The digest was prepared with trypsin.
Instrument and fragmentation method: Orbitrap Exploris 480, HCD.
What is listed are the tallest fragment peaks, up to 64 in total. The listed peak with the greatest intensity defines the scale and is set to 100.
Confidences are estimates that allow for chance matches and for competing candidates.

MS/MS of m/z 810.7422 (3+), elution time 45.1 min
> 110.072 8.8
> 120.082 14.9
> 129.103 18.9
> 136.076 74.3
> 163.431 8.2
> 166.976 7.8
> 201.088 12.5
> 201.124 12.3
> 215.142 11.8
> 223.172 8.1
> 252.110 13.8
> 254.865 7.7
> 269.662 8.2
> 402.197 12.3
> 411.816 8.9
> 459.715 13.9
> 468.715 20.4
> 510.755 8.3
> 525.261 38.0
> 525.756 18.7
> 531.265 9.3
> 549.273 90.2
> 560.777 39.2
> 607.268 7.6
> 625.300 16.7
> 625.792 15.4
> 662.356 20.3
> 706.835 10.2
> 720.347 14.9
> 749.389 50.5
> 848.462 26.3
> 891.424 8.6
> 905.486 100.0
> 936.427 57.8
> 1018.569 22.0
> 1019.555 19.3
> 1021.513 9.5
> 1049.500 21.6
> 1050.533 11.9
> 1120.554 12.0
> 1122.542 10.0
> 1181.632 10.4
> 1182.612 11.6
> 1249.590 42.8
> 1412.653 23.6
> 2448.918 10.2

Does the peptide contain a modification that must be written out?
No modification to report.

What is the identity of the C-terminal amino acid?
Lysine, K.

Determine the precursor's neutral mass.
Computed: 2429.205 Da. Method: (m/z − 1.00728) × 3.

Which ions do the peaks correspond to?
549.273  y5
662.356  y6
749.389  y7
848.462  y8
905.486  y9
1018.569  y10
1181.632  y11
252.110  b2
607.268  b6
720.347  b7
936.427  b9
468.715  b9(2+)
1049.500  b10
525.261  b10(2+)
1120.554  b11
560.777  b11(2+)
1249.590  b12
625.300  b12(2+)
1412.653  b13
706.835  b13(2+)
129.103  y1-H2O
531.265  y5-H2O
402.197  b8-H2O(2+)
459.715  b9-H2O(2+)
1021.513  a10
201.088  internal-AE
201.124  internal-SL
215.142  internal-LT
110.072  imm. H
136.076  imm. Y

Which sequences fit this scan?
{"HNPGSNLTDLAEYIGVSLPSMSK": "firm"}

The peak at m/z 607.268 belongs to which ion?
The peak at m/z 607.268 is b6: the first 6 residues (HNPGSN), charge 1+.

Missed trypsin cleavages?
There are none.

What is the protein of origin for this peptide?
MarR family transcriptional regulator (C3Y92_10620, A0A4P6HNM7, Solidesulfovibrio carbinolicus), residues 48 to 70.